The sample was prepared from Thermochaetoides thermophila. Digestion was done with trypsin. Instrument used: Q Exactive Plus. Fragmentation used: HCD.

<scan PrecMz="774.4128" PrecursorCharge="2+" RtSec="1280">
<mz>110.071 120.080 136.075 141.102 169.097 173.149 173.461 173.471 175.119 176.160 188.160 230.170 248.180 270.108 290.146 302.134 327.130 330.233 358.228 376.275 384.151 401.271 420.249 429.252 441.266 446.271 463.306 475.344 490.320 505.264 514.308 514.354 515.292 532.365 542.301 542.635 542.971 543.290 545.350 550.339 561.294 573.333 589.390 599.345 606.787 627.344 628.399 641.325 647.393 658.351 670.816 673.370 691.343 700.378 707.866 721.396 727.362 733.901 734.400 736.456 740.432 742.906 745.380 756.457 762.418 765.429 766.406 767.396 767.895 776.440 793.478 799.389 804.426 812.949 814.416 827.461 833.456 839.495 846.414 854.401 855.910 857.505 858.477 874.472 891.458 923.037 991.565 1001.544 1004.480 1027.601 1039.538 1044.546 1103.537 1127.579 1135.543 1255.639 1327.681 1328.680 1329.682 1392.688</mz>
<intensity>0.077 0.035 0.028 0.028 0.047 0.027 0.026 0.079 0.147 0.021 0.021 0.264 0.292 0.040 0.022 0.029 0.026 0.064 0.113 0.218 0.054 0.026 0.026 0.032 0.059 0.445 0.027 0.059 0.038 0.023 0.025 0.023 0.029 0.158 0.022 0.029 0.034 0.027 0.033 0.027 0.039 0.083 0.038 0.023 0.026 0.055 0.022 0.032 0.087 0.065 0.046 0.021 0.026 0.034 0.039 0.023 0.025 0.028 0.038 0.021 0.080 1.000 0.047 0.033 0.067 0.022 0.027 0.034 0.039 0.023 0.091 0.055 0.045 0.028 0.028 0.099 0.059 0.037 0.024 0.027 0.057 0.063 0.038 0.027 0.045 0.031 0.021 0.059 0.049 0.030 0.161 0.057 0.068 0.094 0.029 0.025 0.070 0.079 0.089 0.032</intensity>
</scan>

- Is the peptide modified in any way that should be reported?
  Yes, as follows: a TMT 6/10/11-plex tag on the N-terminus and oxidation on M2.

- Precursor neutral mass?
  1546.811 Da, i.e. (m/z − 1.00728) × 2.

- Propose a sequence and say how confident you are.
  (+229.16)-QM(+15.99)WLSPNGTIR (98%)

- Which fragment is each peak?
    175.119 y1
  446.271 y4
  358.228 b1
  505.264 b2
  691.343 b3
  804.426 b4
  891.458 b5
  542.301 y5-H2O
  543.290 y5-NH3
  441.266 b2-CH4SO
  627.344 b3-CH4SO
  740.432 b4-CH4SO
  827.461 b5-CH4SO
  330.233 a1
  230.170 cleaved tag

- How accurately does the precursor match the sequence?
  Calculation gives m/z 774.4137, hence an error of -1.2 ppm.

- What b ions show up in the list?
  b1, b2, b3, b4 and b5.